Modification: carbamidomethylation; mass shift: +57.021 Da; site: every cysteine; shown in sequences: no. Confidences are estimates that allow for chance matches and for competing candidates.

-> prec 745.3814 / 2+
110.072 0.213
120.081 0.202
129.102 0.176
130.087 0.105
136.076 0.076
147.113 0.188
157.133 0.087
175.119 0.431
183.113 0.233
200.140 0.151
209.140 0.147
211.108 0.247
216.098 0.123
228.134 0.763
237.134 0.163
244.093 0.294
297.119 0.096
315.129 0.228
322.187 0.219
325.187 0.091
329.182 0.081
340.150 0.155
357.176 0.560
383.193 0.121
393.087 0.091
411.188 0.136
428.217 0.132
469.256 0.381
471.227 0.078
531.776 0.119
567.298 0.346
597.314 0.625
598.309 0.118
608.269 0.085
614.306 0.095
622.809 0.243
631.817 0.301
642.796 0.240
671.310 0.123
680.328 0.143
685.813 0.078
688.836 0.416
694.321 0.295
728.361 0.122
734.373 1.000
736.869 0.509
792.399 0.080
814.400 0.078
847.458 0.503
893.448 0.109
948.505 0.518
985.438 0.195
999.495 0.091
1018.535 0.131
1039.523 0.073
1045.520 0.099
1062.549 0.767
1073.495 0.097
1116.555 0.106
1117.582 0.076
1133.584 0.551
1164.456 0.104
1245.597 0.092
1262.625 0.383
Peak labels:
m/z 175.119: y(1) +R
m/z 322.187: y(2) +F
m/z 469.256: y(3) +F
m/z 597.314: y(4) +Q
m/z 734.373: y(5) +H
m/z 847.458: y(6) +L
m/z 948.505: y(7) +T
m/z 1062.549: y(8) +N
m/z 531.776: y(8)²⁺
m/z 1133.584: y(9) +A
m/z 567.298: y(9)²⁺
m/z 1262.625: y(10) +E
m/z 631.817: y(10)²⁺
m/z 688.836: y(11)²⁺ +N
m/z 228.134: b(2) +LN
m/z 357.176: b(3) +E
m/z 428.217: b(4) +A
m/z 893.448: b(8)
m/z 1045.520: y(8)-NH3
m/z 1116.555: y(9)-NH3
m/z 1245.597: y(10)-NH3
m/z 622.809: y(10)-H2O²⁺
m/z 680.328: y(11)-NH3²⁺
m/z 211.108: b(2)-NH3
m/z 340.150: b(3)-NH3
m/z 411.188: b(4)-NH3
m/z 200.140: a(2)
m/z 329.182: a(3)
m/z 736.869: parent-NH3²⁺
m/z 216.098: internal NT
m/z 244.093: internal NE
m/z 297.119: internal NEA-H2O
m/z 315.129: internal NEA
m/z 110.072: imm. H
m/z 120.081: imm. F
Likeliest peptide: LNEANTLHQFFR - 99%
Molecular formula: C67H100N20O19
Monoisotopic mass: 1488.7474 Da
Explained intensity: 76%
Backbone bonds with an ion: 11 of 11
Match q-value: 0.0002
Protein: Spectrin alpha chain (PSYICH_LOCUS6512, A0A9P0G8J2)
Location: 1708-1719
Taxon: Psylliodes chrysocephalus
Observed mass: 1488.748 Da
Order taken from the database: none

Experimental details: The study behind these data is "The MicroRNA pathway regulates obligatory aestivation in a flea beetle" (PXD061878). Sample origin: Psylliodes chrysocephalus. Sample conditions: material: whole body, adult females (pool of 4). Enzyme used for proteolysis: trypsin. Spectra were acquired by HCD fragmentation; the instrument was Q Exactive.